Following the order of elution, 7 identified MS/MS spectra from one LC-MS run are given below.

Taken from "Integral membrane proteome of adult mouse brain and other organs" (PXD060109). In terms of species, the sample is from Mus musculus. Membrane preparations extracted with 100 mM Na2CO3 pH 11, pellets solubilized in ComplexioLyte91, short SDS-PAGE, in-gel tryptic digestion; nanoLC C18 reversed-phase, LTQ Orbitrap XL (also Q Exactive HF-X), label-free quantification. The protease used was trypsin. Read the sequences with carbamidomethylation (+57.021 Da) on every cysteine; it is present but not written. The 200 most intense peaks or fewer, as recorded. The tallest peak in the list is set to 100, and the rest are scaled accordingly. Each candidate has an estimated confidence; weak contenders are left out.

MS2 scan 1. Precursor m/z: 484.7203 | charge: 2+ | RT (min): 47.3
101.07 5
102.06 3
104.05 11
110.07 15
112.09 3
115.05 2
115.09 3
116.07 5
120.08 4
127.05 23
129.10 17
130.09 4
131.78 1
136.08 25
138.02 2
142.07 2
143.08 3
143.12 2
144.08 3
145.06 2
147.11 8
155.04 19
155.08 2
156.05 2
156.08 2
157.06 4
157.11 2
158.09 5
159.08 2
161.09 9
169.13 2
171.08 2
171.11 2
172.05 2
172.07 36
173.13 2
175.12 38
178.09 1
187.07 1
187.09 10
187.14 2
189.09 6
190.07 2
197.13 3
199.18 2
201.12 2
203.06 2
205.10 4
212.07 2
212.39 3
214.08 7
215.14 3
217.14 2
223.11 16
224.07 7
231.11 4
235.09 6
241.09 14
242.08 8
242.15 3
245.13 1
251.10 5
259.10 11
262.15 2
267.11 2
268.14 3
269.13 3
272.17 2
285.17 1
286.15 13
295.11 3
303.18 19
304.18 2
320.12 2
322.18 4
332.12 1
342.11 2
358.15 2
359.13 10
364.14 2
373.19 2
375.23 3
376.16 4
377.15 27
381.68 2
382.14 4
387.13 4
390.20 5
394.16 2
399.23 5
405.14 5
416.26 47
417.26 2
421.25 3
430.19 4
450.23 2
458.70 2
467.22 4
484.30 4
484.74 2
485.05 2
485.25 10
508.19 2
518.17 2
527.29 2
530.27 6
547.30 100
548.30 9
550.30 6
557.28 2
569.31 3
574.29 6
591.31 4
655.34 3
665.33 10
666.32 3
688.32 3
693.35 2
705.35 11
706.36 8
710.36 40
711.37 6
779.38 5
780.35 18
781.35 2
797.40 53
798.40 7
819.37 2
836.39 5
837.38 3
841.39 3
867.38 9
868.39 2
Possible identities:
#1 TSDDEVFR - 90%
Precursor mass error: +1.4 ppm
Bonds covered: 7 of 7
Protein's organism: Mus musculus
Residues whose order the peaks leave open: none
Annotated peaks: [(175.12, "y1"), (780.35, "y6"), (665.33, "y5"), (161.09, "a2"), (867.38, "y7"), (550.30, "y4"), (189.09, "b2"), (158.09, "y1-NH3"), (120.08, "immonium F"), (322.18, "y2"), (112.09, "immonium R-NH3"), (102.06, "immonium E"), (421.25, "y3"), (781.35, "y6 isotope"), (381.68, "y6-H2O++"), (304.18, "y2-H2O"), (171.08, "b2-H2O"), (157.11, "y1-H2O")]
Looks chimeric with: GNSYMIQR, charge 2, m/z 484.73; its peaks: b2 172.07, b3 259.10, y2 303.18, y3 416.26, y4 547.30, y5 710.36, y6 797.40

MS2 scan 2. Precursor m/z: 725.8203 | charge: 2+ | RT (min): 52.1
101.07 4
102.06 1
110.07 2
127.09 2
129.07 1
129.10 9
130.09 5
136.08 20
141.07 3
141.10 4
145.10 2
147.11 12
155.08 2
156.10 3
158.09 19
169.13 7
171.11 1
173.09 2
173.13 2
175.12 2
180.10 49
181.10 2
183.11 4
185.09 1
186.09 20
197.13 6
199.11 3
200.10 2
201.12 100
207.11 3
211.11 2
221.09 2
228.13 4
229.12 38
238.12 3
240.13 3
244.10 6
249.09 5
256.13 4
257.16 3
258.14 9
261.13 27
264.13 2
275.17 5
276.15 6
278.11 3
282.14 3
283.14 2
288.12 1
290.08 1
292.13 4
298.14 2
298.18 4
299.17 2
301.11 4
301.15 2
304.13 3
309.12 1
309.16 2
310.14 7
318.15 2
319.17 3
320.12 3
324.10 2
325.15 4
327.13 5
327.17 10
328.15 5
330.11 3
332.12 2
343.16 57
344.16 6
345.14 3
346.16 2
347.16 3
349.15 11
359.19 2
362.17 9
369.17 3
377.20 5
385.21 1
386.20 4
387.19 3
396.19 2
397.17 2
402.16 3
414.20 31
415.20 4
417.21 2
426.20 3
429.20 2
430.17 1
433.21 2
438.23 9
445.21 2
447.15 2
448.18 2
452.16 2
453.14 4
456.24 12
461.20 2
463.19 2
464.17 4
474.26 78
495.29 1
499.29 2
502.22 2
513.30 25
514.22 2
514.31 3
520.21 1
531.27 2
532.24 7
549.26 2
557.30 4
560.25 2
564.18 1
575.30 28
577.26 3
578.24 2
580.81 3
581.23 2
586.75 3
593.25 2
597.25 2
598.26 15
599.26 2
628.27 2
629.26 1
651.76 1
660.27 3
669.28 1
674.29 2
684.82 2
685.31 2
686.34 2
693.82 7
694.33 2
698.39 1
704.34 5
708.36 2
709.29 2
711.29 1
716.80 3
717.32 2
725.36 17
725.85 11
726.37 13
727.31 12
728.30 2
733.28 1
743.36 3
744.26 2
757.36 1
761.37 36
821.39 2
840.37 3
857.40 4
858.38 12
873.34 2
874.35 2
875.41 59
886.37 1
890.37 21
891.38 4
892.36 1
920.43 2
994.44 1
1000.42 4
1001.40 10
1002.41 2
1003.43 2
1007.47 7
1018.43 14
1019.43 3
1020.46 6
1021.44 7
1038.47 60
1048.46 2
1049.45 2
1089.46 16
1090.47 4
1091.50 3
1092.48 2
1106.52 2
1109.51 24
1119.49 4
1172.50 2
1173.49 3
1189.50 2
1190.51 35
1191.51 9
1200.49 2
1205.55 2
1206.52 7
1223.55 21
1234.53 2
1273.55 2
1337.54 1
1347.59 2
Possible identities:
#1 IM[+15.9949]TAQYECYQK - 99%
Precursor mass error: -0.5 ppm
Bonds covered: 9 of 10
Protein's organism: Mus musculus
Residues whose order the peaks leave open: Y6-E7
Annotated peaks: [(1190.51, "y9"), (261.13, "b2"), (890.37, "y6"), (136.08, "immonium Y"), (1089.46, "y8"), (598.26, "y4"), (1018.43, "y7"), (147.11, "y1"), (1001.40, "y7-NH3"), (1191.51, "y9 isotope"), (129.10, "y1-H2O"), (258.14, "y2-NH3"), (362.17, "b3"), (438.23, "y3"), (693.82, "precursor-CH4SO++"), (197.13, "b2-CH4SO"), (130.09, "y1-NH3"), (275.17, "y2"), (1090.47, "y8 isotope"), (891.38, "y6 isotope"), (1000.42, "y7-H2O"), (298.18, "b3-CH4SO"), (101.07, "immonium Q"), (586.75, "y9-H2O++"), (660.27, "y10-H2O++"), (1173.49, "y9-NH3"), (1019.43, "y7 isotope"), (257.16, "y2-H2O"), (1273.55, "y10-CH4SO"), (1172.50, "y9-H2O"), (1002.41, "y7-NH3 isotope"), (433.21, "b4"), (709.29, "y5-H2O"), (599.26, "y4 isotope"), (873.34, "y6-NH3"), (1337.54, "y10"), (669.28, "y10++"), (102.06, "immonium E")]
Looks chimeric with: DINAYNGETPTEK, charge 2, m/z 726.34; its peaks: b2 229.12, y2 276.15, b3 343.16, y3 377.20, b4 414.20, y4 474.26, y5 575.30, b5 577.26, y6 704.34, y7 761.37, y8 875.41, y9 1038.47, y10 1109.51, y11 1223.55

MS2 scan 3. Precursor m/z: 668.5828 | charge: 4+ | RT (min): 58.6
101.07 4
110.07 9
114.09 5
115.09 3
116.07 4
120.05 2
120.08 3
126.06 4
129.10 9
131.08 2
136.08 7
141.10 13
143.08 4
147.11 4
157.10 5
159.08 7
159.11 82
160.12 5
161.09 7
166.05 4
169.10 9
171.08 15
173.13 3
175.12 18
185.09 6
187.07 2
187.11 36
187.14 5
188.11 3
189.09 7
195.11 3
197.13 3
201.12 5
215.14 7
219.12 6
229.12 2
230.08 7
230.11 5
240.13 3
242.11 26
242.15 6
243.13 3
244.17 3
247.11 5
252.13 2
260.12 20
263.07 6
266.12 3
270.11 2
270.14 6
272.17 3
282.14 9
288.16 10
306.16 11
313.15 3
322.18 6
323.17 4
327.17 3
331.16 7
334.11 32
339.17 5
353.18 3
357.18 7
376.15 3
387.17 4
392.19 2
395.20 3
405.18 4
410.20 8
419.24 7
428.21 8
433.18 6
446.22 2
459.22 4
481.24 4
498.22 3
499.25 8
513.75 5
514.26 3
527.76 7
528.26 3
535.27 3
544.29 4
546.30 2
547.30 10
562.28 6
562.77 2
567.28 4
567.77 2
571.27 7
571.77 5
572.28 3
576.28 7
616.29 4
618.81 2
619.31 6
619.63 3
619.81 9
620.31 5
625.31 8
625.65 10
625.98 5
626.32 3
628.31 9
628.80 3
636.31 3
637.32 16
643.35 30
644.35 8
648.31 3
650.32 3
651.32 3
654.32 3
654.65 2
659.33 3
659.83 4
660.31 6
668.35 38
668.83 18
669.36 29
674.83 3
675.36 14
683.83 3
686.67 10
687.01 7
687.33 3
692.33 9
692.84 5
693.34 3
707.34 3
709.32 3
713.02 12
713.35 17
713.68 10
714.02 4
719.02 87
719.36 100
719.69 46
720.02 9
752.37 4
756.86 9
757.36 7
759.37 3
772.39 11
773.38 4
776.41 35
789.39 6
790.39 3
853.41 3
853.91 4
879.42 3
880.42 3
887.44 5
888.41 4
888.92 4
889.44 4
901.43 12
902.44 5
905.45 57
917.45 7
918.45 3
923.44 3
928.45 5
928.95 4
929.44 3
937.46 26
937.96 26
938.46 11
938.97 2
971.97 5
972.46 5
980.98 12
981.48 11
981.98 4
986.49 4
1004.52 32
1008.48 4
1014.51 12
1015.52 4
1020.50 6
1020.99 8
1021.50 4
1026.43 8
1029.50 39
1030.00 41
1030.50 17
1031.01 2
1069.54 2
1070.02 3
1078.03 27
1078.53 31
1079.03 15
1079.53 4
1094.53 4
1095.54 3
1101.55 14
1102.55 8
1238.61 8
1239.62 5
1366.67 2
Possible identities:
#1 SVTSAAPPSPATTHQHSLEEPSNGIR - 99%
Precursor mass error: +0.9 ppm
Bonds covered: 18 of 25
Protein's organism: Mus musculus
Residues whose order the peaks leave open: S1-V2, S4-A5, P10-A11, S22-I25
Annotated peaks: [(719.36, "y20+++ isotope"), (719.02, "y20+++"), (159.11, "a2"), (719.69, "y20+++ 2nd isotope"), (1030.00, "y19++ isotope"), (1029.50, "y19++"), (187.11, "b2"), (1078.53, "y20++ isotope"), (643.35, "y6"), (1078.03, "y20++"), (937.96, "y17++ isotope"), (242.11, "internal TSA-H2O"), (937.46, "y17++"), (260.12, "internal TSA"), (175.12, "y1"), (1030.50, "y19++ 2nd isotope"), (171.08, "internal TS-H2O"), (1079.03, "y20++ 2nd isotope"), (1101.55, "y10"), (901.43, "y8"), (980.98, "y18++"), (1014.51, "y9"), (772.39, "y7"), (981.48, "y18++ isotope"), (938.46, "y17++ 2nd isotope"), (625.65, "y17+++ isotope"), (288.16, "b3"), (686.67, "y19+++"), (110.07, "immonium H"), (282.14, "internal PPS"), (169.10, "b2-H2O"), (720.02, "y20+++ 3rd isotope"), (619.81, "y11++"), (1102.55, "y10 isotope"), (428.21, "b5-H2O"), (499.25, "b6-H2O"), (644.35, "y6 isotope"), (625.31, "y17+++"), (1238.61, "y11"), (331.16, "internal TSAA"), (159.08, "internal SA"), (215.14, "internal LE-CO"), (189.09, "internal TS"), (687.01, "y19+++ isotope"), (357.18, "b4-H2O"), (161.09, "internal TS-CO"), (1020.50, "y19-H2O++"), (270.14, "b3-H2O"), (185.09, "internal PS"), (322.18, "y6++"), (902.44, "y8 isotope"), (201.12, "internal VT"), (230.11, "internal SAA"), (157.10, "internal PS-CO"), (972.46, "y18-H2O++ isotope"), (971.97, "y18-H2O++"), (160.12, "a2 isotope"), (625.98, "y17+++ 2nd isotope"), (620.31, "y11++ isotope"), (928.45, "y17-H2O++"), (981.98, "y18++ 2nd isotope"), (928.95, "y17-H2O++ isotope"), (752.37, "y13++"), (1015.52, "y9 isotope"), (1079.53, "y20++ 3rd isotope"), (143.08, "internal AA"), (101.07, "immonium Q"), (853.91, "y15++ isotope"), (674.83, "y12-H2O++"), (853.41, "y15++"), (195.11, "internal PP"), (880.42, "y16-NH3++"), (626.32, "y17+++ 3rd isotope"), (654.32, "y18+++"), (683.83, "y12++"), (353.18, "internal APPS"), (266.12, "internal HQ"), (636.31, "internal PATTHQ"), (173.13, "internal VT-CO"), (240.13, "internal AAP"), (243.13, "internal LE"), (687.33, "y19+++ 2nd isotope"), (115.09, "internal AA-CO"), (327.17, "internal SAAP"), (188.11, "b2 isotope"), (929.44, "y17-H2O++ 2nd isotope"), (131.08, "internal SA-CO"), (938.97, "y17++ 3rd isotope"), (654.65, "y18+++ isotope"), (1031.01, "y19++ 3rd isotope"), (546.30, "y5"), (446.22, "b5"), (1366.67, "y12")]
Looks chimeric with: ADM[+15.9949]VETQQLMR, charge 2, m/z 669.31; its peaks: b2 187.07, y2 306.16, b3 334.11, y3 419.24, b4 433.18, y4 547.30, y5 675.36, y6 776.41, y7 905.45, y8 1004.52

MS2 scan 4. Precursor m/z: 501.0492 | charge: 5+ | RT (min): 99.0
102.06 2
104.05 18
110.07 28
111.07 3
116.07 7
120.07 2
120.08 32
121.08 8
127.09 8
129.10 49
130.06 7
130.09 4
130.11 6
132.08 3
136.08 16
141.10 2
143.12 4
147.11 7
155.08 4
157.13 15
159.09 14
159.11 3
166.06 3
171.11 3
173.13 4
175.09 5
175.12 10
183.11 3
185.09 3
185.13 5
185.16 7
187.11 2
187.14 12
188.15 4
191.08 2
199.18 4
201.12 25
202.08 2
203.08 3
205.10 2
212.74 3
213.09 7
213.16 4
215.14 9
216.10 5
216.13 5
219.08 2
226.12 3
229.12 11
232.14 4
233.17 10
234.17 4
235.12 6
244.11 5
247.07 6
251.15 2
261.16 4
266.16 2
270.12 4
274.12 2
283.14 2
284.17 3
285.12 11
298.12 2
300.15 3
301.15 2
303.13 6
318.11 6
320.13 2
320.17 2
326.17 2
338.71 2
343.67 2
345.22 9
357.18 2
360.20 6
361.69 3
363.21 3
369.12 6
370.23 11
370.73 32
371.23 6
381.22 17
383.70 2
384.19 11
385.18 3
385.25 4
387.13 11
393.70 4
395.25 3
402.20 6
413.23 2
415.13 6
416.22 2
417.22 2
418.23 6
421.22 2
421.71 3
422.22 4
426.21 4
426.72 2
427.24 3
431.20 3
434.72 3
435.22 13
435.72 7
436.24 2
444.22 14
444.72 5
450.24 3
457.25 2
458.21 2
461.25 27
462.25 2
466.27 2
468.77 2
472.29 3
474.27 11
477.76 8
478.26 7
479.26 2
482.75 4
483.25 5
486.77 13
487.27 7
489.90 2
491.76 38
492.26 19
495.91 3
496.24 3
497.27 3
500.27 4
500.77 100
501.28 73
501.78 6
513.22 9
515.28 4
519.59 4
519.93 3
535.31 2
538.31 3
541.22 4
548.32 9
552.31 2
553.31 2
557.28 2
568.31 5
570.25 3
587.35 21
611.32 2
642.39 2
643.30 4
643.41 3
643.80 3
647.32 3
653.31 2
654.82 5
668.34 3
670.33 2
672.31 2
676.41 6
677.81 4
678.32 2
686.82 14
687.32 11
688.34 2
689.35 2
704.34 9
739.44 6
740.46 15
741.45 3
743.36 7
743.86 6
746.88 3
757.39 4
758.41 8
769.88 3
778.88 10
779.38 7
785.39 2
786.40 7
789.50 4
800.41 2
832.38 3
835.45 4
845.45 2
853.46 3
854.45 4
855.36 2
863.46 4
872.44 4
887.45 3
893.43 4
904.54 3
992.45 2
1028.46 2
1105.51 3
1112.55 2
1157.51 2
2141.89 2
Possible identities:
#1 TNSVIAMDLAISKEM[+15.9949]DTFHPHK - 90%
Precursor mass error: +0.2 ppm
Bonds covered: 14 of 21
Protein's organism: Mus musculus
Residues whose order the peaks leave open: T1-N2, A6-D8, K13-E14, M15-D16, T17-H19
Annotated peaks: [(129.10, "y1-H2O"), (120.08, "immonium F"), (110.07, "immonium H"), (104.05, "immonium M"), (381.22, "y3"), (686.82, "y11++"), (384.19, "b4-H2O"), (687.32, "y11++ isotope"), (285.12, "b3-H2O"), (778.88, "y13++"), (121.08, "immonium F isotope"), (147.11, "y1"), (743.36, "y12++"), (779.38, "y13++ isotope"), (130.11, "y1-H2O isotope"), (743.86, "y12++ isotope"), (402.20, "b4"), (303.13, "b3"), (371.23, "internal SVIA"), (318.11, "internal AMD"), (654.82, "y11-CH4SO++"), (568.31, "b6-H2O"), (216.10, "b2"), (130.09, "y1-NH3"), (500.27, "y4-H2O"), (643.30, "y10++"), (519.59, "y13+++"), (677.81, "y11-H2O++"), (515.28, "b5"), (495.91, "y12+++"), (431.20, "internal IAMD"), (643.80, "y10++ isotope"), (111.07, "immonium H isotope"), (300.15, "internal DLA"), (769.88, "y13-H2O++"), (497.27, "b5-H2O"), (746.88, "y13-CH4SO++"), (363.21, "y3-H2O"), (832.38, "b8"), (570.25, "y9-H2O++"), (496.24, "y12+++ isotope"), (284.17, "y2"), (557.28, "y14+++"), (102.06, "immonium E"), (678.32, "y11-H2O++ isotope"), (1112.55, "b11-NH3"), (1028.46, "y8"), (266.16, "y2-H2O"), (458.21, "y11+++"), (383.70, "y6++")]

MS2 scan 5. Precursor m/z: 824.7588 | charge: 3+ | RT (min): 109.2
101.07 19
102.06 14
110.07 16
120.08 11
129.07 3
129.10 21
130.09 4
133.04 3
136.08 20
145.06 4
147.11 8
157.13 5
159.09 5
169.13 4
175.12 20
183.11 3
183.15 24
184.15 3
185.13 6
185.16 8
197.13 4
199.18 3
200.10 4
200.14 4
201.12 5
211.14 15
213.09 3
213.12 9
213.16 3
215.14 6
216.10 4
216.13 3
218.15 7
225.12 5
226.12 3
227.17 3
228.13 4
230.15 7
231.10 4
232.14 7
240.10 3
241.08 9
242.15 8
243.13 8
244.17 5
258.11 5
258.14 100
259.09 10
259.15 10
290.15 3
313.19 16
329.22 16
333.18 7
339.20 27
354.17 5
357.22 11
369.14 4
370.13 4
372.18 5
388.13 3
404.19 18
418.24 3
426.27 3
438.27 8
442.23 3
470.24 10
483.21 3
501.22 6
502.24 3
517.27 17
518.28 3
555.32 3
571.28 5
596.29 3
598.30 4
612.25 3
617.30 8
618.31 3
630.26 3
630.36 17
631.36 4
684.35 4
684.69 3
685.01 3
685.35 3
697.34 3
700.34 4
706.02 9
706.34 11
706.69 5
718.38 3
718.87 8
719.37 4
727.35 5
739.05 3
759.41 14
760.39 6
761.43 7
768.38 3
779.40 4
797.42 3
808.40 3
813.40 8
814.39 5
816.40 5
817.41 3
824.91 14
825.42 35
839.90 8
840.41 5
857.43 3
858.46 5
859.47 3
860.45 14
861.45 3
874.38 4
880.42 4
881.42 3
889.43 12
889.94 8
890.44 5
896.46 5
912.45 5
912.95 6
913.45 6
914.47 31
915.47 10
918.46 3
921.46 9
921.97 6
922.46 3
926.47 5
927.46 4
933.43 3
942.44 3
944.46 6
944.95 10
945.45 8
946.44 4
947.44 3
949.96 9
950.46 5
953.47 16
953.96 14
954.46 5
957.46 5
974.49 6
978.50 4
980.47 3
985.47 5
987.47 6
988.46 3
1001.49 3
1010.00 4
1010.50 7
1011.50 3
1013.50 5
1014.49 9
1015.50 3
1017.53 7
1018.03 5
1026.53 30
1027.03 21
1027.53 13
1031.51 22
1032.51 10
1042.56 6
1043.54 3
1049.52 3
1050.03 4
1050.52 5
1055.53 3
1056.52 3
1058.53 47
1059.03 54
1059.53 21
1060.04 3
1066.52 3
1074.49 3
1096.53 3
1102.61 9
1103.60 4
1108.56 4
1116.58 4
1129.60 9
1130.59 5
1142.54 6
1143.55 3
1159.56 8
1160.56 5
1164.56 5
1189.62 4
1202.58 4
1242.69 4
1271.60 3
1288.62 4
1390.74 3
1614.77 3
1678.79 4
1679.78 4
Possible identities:
#1 SGLVPIQVCEM[+15.9949]LSKPSIFHDAK - 99%
Precursor mass error: -0.3 ppm
Bonds covered: 17 of 21
Protein's organism: Mus musculus
Residues whose order the peaks leave open: S1-G2, C9-M11, S16-I17
Annotated peaks: [(258.14, "b3"), (1059.03, "y18++ isotope"), (1058.53, "y18++"), (914.47, "y8"), (1026.53, "y18-CH4SO++"), (339.20, "b4-H2O"), (129.10, "y1-H2O"), (1059.53, "y18++ 2nd isotope"), (1027.03, "y18-CH4SO++ isotope"), (101.07, "immonium Q"), (953.47, "y16++"), (110.07, "immonium H"), (329.22, "a4"), (953.96, "y16++ isotope"), (102.06, "immonium E"), (1027.53, "y18-CH4SO++ 2nd isotope"), (889.43, "y15++"), (120.08, "immonium F"), (357.22, "b4"), (944.95, "y16-NH3++"), (470.24, "y4"), (259.15, "b3 isotope"), (1129.60, "y10"), (921.46, "y16-CH4SO++"), (617.30, "y5"), (438.27, "internal VPIQ"), (147.11, "y1"), (839.90, "y14++"), (945.45, "y16-NH3++ isotope"), (333.18, "y3"), (1010.50, "y17++ isotope"), (218.15, "y2"), (230.15, "a3"), (1042.56, "y9"), (944.46, "y16-H2O++"), (954.46, "y16++ 2nd isotope"), (896.46, "y8-H2O"), (201.12, "y2-NH3"), (840.41, "y14++ isotope"), (1130.59, "y10 isotope"), (727.35, "internal PIQVCE"), (1242.69, "y11"), (1050.03, "y18-H2O++ isotope"), (1010.00, "y17++"), (130.09, "y1-NH3"), (1679.78, "y14 isotope"), (598.30, "internal PIQVC"), (880.42, "y15-H2O++"), (1678.79, "y14"), (145.06, "b2"), (200.14, "y2-H2O"), (739.05, "y19+++"), (133.04, "immonium C(cam)"), (857.43, "y15-CH4SO++"), (1049.52, "y18-H2O++"), (817.41, "y7"), (1066.52, "b10-NH3"), (1060.04, "y18++ 3rd isotope"), (1001.49, "y17-NH3++"), (618.31, "y5 isotope")]
Looks chimeric with: IAQLEEELEEEQGNTELINDR, charge 3, m/z 824.73; its peaks: y1 175.12, b2 185.13, y2 290.15, b3 313.19, y3 404.19, b4 426.27, y4 517.27, b5 555.32, y5 630.36, b6 684.35, b7 813.40, y7 860.45, y8 974.49, y9 1031.51, b9 1055.53, y10 1159.56, y11 1288.62

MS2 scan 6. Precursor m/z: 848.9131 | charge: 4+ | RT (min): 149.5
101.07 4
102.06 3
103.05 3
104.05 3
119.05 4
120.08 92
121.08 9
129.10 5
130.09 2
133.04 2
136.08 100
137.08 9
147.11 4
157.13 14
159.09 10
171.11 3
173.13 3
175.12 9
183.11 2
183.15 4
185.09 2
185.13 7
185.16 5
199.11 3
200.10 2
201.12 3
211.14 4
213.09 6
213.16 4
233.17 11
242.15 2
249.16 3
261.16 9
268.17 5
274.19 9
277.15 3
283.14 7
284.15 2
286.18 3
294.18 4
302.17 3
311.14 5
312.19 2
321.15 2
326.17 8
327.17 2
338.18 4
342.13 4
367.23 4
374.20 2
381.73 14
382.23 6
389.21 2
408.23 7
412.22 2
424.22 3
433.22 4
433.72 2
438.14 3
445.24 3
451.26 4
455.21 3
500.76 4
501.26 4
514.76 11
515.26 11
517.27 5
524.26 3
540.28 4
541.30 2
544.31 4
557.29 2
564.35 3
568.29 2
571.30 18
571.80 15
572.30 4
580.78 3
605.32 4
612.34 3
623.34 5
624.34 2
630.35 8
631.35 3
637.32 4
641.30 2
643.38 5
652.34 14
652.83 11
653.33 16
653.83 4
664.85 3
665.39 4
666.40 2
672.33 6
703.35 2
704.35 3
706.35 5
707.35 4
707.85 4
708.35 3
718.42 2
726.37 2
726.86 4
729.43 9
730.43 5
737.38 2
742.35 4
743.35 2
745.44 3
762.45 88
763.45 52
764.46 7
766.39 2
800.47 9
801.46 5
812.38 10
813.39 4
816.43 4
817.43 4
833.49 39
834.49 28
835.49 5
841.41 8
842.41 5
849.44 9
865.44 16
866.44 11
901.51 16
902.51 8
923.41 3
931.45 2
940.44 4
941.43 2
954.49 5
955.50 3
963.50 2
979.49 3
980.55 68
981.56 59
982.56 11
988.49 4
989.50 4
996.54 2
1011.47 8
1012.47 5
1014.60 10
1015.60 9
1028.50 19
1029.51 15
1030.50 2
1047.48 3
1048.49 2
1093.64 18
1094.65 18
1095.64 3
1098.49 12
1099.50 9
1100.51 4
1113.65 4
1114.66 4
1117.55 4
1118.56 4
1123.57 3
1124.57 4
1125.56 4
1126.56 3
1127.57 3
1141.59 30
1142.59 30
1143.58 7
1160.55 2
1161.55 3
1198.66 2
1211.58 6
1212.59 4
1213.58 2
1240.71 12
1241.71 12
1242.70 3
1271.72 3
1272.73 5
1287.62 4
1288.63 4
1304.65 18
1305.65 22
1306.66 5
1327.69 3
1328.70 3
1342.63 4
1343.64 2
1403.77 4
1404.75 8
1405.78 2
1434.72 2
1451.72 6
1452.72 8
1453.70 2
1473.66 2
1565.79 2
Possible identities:
#1 AITVSSALQAGVVWVNCYMMLSAQCPFGGFK - 90%
Precursor mass error: +0.2 ppm
Bonds covered: 14 of 30
Protein's organism: Mus musculus
Residues whose order the peaks leave open: A1-I2, V4-A7, L8-Y18, P26-F27
Annotated peaks: [(136.08, "immonium Y"), (120.08, "immonium F"), (652.34, "y6"), (157.13, "a2"), (1098.49, "y10"), (159.09, "immonium W"), (812.38, "y7"), (137.08, "immonium Y isotope"), (121.08, "immonium F isotope"), (1099.50, "y10 isotope"), (1011.47, "y9"), (630.35, "b7"), (185.13, "b2"), (408.23, "y4"), (1211.58, "y11"), (129.10, "y1-H2O"), (268.17, "b3-H2O"), (1012.47, "y9 isotope"), (813.39, "y7 isotope"), (940.44, "y8"), (101.07, "immonium Q"), (1100.51, "y10 2nd isotope"), (367.23, "b4-H2O"), (1342.63, "y12"), (1212.59, "y11 isotope"), (147.11, "y1"), (294.18, "y2"), (104.05, "immonium M"), (612.34, "b7-H2O"), (277.15, "y2-NH3"), (631.35, "b7 isotope"), (923.41, "y8-NH3"), (438.14, "internal NCY"), (286.18, "b3"), (133.04, "immonium C(cam)"), (541.30, "b6-H2O"), (1473.66, "y13"), (1343.64, "y12 isotope"), (130.09, "y1-NH3"), (941.43, "y8 isotope")]
Looks chimeric with: DPLPTVNQYLYFLFAPTLIYR, charge 3, m/z 848.79; its peaks: y1 175.12, b2 213.09, b3 326.17, y2 338.18, y3 451.26, y4 564.35, b6 623.34, y6 762.45, y7 833.49, b8 865.44, y8 980.55, b9 1028.50, y9 1093.64, b10 1141.59, y10 1240.71, b11 1304.65, y11 1403.77, b12 1451.72

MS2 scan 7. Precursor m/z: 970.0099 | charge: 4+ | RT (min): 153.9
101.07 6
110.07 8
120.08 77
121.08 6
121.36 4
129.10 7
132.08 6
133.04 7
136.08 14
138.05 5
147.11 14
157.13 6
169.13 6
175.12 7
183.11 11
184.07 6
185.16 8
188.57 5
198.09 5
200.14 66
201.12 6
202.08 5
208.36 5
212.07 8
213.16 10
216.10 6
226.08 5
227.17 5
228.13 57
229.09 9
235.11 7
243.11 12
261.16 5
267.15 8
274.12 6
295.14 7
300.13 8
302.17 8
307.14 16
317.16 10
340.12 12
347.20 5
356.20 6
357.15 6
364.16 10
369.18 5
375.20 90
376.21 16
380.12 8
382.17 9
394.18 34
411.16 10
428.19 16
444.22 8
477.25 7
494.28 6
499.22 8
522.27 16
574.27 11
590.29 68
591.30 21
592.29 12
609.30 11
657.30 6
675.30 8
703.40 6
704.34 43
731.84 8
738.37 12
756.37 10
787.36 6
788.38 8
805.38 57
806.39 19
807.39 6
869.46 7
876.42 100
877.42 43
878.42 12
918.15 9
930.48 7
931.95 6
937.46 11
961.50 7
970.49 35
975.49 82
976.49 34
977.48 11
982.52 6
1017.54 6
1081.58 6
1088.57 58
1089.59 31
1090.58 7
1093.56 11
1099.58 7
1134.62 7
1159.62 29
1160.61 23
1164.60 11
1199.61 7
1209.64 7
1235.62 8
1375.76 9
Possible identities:
#1 NLFFSFICNSIVTIIHLTAVANNQALVATNPVSCK - 90%
Precursor mass error: +1.0 ppm
Bonds covered: 16 of 34
Protein's organism: Mus musculus
Residues whose order the peaks leave open: N1-L2, C8-Q24, P31-V32
Annotated peaks: [(876.42, "y8"), (375.20, "b3"), (975.49, "y9"), (120.08, "immonium F"), (590.29, "y5"), (200.14, "a2"), (1088.57, "y10"), (228.13, "b2"), (805.38, "y7"), (704.34, "y6"), (877.42, "y8 isotope"), (976.49, "y9 isotope"), (394.18, "y3"), (1089.59, "y10 isotope"), (1159.62, "y11"), (1160.61, "y11 isotope"), (591.30, "y5 isotope"), (806.39, "y7 isotope"), (522.27, "b4"), (307.14, "y2"), (376.21, "b3 isotope"), (428.19, "internal ANNQ"), (147.11, "y1"), (738.37, "b6-H2O"), (243.11, "internal NQ"), (878.42, "y8 2nd isotope"), (609.30, "b5"), (183.11, "internal SI-H2O"), (364.16, "internal FFS-H2O"), (756.37, "b6"), (213.16, "internal IV"), (382.17, "internal FFS"), (229.09, "internal NN"), (300.13, "internal ANN"), (110.07, "immonium H"), (267.15, "internal FF-CO"), (185.16, "internal IV-CO"), (295.14, "internal FF"), (129.10, "y1-H2O"), (869.46, "b7"), (1209.64, "y23-NH3++"), (235.11, "internal FS"), (133.04, "immonium C(cam)"), (787.36, "y7-H2O"), (494.28, "a4"), (101.07, "immonium Q"), (357.15, "internal NNQ"), (121.08, "immonium F isotope"), (356.20, "internal AVAN"), (216.10, "internal TN"), (201.12, "internal SI"), (202.08, "internal NS"), (261.16, "internal LF"), (347.20, "a3"), (227.17, "internal II"), (198.09, "internal TN-H2O")]